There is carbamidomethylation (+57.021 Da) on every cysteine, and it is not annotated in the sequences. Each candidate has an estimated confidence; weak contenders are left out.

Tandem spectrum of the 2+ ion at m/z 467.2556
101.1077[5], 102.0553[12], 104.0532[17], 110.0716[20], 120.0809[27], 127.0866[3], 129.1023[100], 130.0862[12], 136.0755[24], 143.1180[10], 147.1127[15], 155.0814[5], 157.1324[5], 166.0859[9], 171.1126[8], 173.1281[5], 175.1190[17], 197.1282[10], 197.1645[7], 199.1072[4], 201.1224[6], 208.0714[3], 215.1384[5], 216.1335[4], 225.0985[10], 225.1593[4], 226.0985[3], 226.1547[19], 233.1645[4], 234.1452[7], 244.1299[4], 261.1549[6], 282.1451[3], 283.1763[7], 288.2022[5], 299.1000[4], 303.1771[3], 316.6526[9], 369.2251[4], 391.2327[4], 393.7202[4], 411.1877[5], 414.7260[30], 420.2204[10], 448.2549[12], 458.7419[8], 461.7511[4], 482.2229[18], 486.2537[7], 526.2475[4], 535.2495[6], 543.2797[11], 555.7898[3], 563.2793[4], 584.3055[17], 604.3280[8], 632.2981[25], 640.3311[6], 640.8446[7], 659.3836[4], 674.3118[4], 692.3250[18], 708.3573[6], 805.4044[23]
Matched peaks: [(147.11, "y1"), (448.25, "y4"), (563.28, "y5"), (282.15, "y5^2+"), (692.33, "y6"), (486.25, "b4"), (129.10, "y1-H2O"), (130.09, "y1-NH3"), (201.12, "y2-NH3"), (674.31, "y6-H2O"), (225.16, "b2-NH3"), (458.74, "precursor-NH3^2+"), (101.11, "immonium K"), (102.06, "immonium E"), (104.05, "immonium M")]
Match: IKEDMVAK
Reliability: 60%
Runners-up: KLDEMLGK [5%]
The fragments do not clearly separate these candidates.
Measured neutral mass: 932.497 Da

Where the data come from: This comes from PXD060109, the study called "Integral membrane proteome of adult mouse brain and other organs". The sample was taken from Mus musculus. Sample conditions: genotype: wild type; material: spleen; extract: integral membrane fraction (carbonate-extracted); time: adult. Peptides were produced with trypsin as the protease.